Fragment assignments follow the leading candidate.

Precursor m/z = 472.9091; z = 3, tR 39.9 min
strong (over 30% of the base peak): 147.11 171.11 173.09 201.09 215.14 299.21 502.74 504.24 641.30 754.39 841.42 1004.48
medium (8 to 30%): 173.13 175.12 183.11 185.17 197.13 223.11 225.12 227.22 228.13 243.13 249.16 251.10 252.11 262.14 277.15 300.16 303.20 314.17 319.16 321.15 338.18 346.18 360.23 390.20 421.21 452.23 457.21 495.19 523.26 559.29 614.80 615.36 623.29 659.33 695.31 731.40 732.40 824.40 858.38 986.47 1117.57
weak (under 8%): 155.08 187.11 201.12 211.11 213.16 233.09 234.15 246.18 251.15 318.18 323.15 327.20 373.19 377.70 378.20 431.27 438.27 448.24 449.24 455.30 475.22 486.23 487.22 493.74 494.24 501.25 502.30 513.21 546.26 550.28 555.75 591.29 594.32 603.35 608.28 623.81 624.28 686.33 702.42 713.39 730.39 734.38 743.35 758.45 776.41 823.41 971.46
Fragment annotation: 147.11 = y1 +K, 262.14 = y2 +D, 319.16 = y3 +G, 390.20 = y4 +A, 504.24 = y5 +N, 641.30 = y6 +H, 321.15 = y6^2+, 754.39 = y7 +I, 377.70 = y7^2+, 841.42 = y8 +S, 421.21 = y8^2+, 1004.48 = y9 +Y, 502.74 = y9^2+, 1117.57 = y10 +L, 559.29 = y10^2+, 623.81 = y11^2+ +E, 659.33 = y12^2+ +A, 171.11 = b2 +VA, 300.16 = b3 +E, 486.23 = y5-18, 487.22 = y5-17, 623.29 = y6-18, 624.28 = y6-17, 823.41 = y8-18, 824.40 = y8-17, 986.47 = y9-18, 493.74 = y9-18^2+, 494.24 = y9-17^2+, 550.28 = y10-18^2+, 614.80 = y11-18^2+, 448.24 = b8-18^2+, 173.09 = internal-AE-28, 173.13 = internal-SI-28, 183.11 = internal-SI-18, 201.09 = internal-AE, 201.12 = internal-SI, 215.14 = internal-EL-28, 223.11 = internal-YS-28, 225.12 = internal-EL-18, 233.09 = internal-YS-18, 243.13 = internal-EL, 249.16 = internal-LY-28, 251.10 = internal-YS, 251.15 = internal-IH, 252.11 = internal-HN, 277.15 = internal-LY, 314.17 = internal-AEL, 323.15 = internal-HNA, 338.18 = internal-SIH, 452.23 = internal-SIHN, 501.25 = internal-YSIH
Ranked matches:
  VAELYSIHNAGDK	confident
Molecular formula: C62H97N17O21; Backbone bonds with an ion: 12 of 12; Precursor neutral mass: 1415.705 Da; Residues the ladder does not order: none

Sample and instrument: The sample was prepared from Danio rerio. Cleaved with trypsin. The peptide ions were fragmented by HCD.